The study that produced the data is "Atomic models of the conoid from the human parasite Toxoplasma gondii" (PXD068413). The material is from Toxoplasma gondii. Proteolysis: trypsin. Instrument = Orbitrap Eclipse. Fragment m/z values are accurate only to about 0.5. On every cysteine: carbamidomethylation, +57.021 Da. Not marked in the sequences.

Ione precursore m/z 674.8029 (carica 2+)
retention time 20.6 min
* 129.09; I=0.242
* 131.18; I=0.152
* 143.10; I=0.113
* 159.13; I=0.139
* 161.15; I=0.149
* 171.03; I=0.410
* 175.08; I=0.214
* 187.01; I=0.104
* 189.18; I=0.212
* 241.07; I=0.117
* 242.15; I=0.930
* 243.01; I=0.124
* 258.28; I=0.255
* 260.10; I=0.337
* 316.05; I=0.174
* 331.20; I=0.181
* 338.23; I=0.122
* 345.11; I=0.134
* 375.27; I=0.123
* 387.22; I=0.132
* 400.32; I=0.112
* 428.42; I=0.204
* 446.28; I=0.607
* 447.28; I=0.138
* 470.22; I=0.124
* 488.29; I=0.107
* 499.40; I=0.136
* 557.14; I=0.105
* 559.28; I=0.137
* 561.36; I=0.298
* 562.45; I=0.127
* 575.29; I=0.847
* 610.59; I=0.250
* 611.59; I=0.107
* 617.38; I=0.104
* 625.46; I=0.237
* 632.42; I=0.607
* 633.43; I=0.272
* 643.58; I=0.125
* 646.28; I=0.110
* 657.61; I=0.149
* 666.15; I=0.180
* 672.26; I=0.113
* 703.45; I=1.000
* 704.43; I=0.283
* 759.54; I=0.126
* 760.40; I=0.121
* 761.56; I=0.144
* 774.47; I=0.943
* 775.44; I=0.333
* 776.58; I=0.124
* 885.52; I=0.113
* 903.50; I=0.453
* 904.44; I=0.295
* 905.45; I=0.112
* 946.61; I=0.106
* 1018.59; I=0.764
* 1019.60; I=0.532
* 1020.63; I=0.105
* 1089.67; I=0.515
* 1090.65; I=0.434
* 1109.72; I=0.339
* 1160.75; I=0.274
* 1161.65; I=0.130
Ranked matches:
* TSAADEAAADAAER: 99%
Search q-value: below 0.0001
Taxon: Toxoplasma gondii
Precursor neutral mass: 1347.591 Da
Annotated peaks:
- y1, 175.08
- y3, 375.27
- y5, 561.36
- y6, 632.42
- y7, 703.45
- y8, 774.47
- y9, 903.50
- y10, 1018.59
- y11, 1089.67
- y12, 1160.75
- b2, 189.18
- b3, 260.10
- b4, 331.20
- b6, 575.29
- b7, 646.28
- b3-H2O, 242.15
- a2, 161.15
- y4 or b5, 446.28
- y9-H2O or b10-H2O, 885.52
- parent-H2O++, 666.15
- y5 13C, 562.45
- y6 13C, 633.43
- y7 13C, 704.43
- y8 13C, 775.44
- y9 13C, 904.44
- y10 13C, 1019.60
- y11 13C, 1090.65
- y12 13C, 1161.65